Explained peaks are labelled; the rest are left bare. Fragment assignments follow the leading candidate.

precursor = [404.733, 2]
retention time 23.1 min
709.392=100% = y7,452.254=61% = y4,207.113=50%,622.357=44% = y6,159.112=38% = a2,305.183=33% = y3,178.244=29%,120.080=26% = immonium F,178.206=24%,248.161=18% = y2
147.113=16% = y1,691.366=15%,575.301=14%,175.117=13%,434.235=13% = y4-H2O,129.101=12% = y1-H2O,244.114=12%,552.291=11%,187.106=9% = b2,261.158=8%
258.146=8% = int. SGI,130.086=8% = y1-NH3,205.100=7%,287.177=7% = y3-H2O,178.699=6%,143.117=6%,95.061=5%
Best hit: VSGIFGTK, secure, 99%
Monoisotopic mass: 807.4491 Da; Cleavages seen: 6 of 7

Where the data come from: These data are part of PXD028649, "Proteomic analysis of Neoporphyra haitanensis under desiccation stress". This one is from Pyropia haitanensis. The sample: material: thalli; treatment: hydrated (control). The protease used was trypsin. The fragmentation method was HCD, and the measurements were made on Orbitrap Fusion Lumos.